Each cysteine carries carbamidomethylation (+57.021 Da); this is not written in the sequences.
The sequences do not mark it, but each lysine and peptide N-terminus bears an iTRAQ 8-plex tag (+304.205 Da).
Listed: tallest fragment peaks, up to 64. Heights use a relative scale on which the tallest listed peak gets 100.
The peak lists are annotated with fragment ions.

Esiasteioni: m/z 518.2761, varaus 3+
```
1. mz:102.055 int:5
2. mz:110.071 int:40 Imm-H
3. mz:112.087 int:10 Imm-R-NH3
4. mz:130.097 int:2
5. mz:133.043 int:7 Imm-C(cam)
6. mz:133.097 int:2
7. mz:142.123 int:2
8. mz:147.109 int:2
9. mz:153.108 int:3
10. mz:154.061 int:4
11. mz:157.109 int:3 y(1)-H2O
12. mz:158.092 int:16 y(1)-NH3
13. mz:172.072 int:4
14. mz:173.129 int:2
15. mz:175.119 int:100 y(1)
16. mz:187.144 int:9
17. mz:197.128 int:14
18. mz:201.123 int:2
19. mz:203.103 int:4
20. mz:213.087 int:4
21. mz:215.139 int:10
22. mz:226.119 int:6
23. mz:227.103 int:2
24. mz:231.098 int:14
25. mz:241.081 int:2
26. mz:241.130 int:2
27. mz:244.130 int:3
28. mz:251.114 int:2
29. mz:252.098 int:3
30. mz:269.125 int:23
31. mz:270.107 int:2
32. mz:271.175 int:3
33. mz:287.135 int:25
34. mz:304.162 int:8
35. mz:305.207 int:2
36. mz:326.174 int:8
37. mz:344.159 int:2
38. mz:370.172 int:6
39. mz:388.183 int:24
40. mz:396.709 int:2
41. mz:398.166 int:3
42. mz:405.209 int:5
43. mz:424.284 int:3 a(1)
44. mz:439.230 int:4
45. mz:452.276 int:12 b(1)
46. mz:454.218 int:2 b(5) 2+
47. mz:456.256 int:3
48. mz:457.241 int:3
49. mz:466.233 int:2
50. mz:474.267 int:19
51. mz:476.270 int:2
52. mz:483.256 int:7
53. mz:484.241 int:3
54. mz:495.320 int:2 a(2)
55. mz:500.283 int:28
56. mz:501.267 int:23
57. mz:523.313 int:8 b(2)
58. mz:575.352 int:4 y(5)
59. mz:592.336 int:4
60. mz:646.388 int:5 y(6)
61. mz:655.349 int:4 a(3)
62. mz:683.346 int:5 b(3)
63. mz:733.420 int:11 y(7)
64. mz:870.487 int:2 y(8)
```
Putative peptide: FACHSASLTVR
Probability correct: 0.99
Molecular formula: C60[13C]7H109N20[15N]O19S
Precursor mass error: -4.5 ppm
Intensity explained: 43%
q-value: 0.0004
Protein's organism: Capra hircus
Measured neutral mass: 1551.806 Da

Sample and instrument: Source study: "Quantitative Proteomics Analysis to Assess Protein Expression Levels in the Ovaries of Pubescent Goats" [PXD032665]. Source species: Capra hircus. The sample: strain: Anhui white goat; material: ovary; itraq mix: prepubertal and pubertal ovaries. Digest: trypsin. Instrument used: Q Exactive HF.